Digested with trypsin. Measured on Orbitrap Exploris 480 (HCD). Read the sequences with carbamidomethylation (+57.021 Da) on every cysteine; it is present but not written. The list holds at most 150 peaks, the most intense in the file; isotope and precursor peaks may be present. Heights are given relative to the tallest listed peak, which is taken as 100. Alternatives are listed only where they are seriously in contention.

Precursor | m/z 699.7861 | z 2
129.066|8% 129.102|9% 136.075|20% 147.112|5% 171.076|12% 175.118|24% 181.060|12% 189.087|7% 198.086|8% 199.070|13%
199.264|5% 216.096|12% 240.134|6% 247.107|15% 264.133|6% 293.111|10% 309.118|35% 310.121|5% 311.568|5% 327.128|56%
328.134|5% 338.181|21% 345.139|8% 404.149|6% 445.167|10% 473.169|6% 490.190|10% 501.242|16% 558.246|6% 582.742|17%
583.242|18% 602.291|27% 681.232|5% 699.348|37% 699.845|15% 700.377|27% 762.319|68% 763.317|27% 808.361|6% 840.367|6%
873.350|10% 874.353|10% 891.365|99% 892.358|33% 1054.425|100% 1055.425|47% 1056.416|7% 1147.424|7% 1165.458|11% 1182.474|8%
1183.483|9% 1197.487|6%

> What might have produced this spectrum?
ESQYECTYYR
Probability correct: 99%
Competing matches: none

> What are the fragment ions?
136.075 [imm(Y)], 175.118 [y1], 189.087 [a2], 198.086 [internal SQ-H2O], 199.070 [b2-H2O], 216.096 [internal SQ], 293.111 [internal YE], 327.128 [b3-H2O], 328.134 [b3-H2O isotope], 338.181 [y2], 345.139 [b3], 490.190 [b4-H2O], 501.242 [y3], 582.742 [y8-H2O++], 583.242 [y8-H2O++ isotope], 602.291 [y4], 762.319 [y5], 763.317 [y5 isotope], 873.350 [y6-H2O], 874.353 [y6-H2O isotope], 891.365 [y6], 1054.425 [y7], 1055.425 [y7 isotope], 1165.458 [y8-NH3], 1182.474 [y8], 1183.483 [y8 isotope]